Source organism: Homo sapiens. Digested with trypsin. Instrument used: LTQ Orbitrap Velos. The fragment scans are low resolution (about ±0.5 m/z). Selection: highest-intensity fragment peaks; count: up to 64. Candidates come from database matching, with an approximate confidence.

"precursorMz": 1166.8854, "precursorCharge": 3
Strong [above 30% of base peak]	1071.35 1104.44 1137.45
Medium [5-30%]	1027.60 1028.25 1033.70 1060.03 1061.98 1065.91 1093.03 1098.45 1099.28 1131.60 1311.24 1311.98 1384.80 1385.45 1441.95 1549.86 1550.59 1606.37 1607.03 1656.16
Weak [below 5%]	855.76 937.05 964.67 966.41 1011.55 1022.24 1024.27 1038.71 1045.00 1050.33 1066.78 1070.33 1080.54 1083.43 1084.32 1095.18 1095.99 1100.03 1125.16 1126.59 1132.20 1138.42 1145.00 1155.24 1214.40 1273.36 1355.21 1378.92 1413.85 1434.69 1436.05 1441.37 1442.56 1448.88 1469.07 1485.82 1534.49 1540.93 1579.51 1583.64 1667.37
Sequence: NVQFNYPHTSVTDVTQNNFHNYFGGSEIVVA
Match confidence: 0.70
Alternative assignments: none close
Measured neutral mass: 3497.634 Da
Peak annotations:
- b27(3+), 1033.70
- b28(3+), 1071.35
- b19(2+) or b29(3+), 1104.44
- b30(3+), 1137.45
- b22(2+), 1311.24
- b23(2+), 1384.80
- y26(2+), 1448.88
- b27(2+), 1549.86
- b28(2+), 1606.37
- b29(2+), 1656.16